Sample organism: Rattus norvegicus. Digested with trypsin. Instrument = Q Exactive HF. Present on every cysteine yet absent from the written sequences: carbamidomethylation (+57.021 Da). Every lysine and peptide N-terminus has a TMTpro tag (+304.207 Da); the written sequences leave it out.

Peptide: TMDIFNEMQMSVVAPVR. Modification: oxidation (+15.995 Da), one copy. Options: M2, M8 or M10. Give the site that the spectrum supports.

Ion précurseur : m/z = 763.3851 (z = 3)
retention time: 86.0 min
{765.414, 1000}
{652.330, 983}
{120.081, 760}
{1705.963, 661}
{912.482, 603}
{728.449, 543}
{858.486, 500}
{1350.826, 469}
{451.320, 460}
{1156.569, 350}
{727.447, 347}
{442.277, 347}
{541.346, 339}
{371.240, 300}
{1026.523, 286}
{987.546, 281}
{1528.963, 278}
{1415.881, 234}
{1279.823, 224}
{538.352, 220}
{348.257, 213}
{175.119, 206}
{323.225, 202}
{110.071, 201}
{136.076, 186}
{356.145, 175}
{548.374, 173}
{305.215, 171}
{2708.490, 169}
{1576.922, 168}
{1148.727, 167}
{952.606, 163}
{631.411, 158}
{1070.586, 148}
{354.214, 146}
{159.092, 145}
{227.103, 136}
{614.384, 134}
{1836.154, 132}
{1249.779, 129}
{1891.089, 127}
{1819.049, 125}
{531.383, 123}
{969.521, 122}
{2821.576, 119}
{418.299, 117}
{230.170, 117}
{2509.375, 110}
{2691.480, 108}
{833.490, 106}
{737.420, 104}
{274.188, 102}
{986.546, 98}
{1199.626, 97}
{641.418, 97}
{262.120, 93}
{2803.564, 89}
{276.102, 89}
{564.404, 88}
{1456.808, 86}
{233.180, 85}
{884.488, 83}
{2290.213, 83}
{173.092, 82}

M8 bears the modification, and the peptide is TMDIFNEM[+15.9949]QMSVVAPVR. Fits M8, not M10: y8 at 858.486 and y9 at 986.546. The observation of b3 at 652.330, b4 at 765.414 and b5 at 912.482 is consistent with M8 and inconsistent with M2.

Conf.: 99%
Labelled peaks:
- Imm-F, 120.081
- y1, 175.119
- internal-FN, 262.120
- y2, 274.188
- internal-M[+15.9949]Q, 276.102
- tag ion, 305.215
- y3-NH3, 354.214
- y3, 371.240
- y4, 442.277
- y5, 541.346
- b3, 652.330
- y7, 727.447
- a4, 737.420
- b4, 765.414
- y8, 858.486
- a5, 884.488
- b5, 912.482
- y9-NH3, 969.521
- y9, 986.546
- b6, 1026.523